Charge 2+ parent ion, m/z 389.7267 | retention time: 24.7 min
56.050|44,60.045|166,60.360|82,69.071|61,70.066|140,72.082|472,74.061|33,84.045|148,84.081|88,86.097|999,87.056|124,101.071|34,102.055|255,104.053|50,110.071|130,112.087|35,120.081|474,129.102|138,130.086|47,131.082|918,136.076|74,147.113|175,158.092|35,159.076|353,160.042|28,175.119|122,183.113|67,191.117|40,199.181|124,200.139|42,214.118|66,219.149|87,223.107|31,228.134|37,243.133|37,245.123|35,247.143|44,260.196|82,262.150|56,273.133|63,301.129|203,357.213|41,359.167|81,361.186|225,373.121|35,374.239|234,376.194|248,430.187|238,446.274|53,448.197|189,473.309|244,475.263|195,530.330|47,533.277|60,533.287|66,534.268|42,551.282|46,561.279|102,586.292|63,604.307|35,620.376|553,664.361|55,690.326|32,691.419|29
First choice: SAFVNLK (99%)
Modified residues: none
Formula: C36H59N9O10
Calculated mass: 777.4385 Da
Precursor mass error: +0.5 ppm
Measured neutral mass: 777.439 Da
Residues whose order the peaks leave open: none
Ions assigned: 60.05 [a1], 72.08 [immonium V], 84.08 [immonium K-NH3], 86.10 [immonium L/I], 87.06 [immonium N], 120.08 [immonium F], 129.10 [y1-H2O], 130.09 [y1-NH3], 131.08 [a2], 147.11 [y1], 159.08 [b2], 200.14 [NL-CO internal], 214.12 [VN internal], 219.15 [FV-CO internal], 228.13 [NL internal], 247.14 [FV internal], 260.20 [y2], 357.21 [y3-NH3], 361.19 [FVN internal], 374.24 [y3], 473.31 [y4], 620.38 [y5], 691.42 [y6]

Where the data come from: Peptides were generated by digestion with trypsin. Measured on Q Exactive Plus.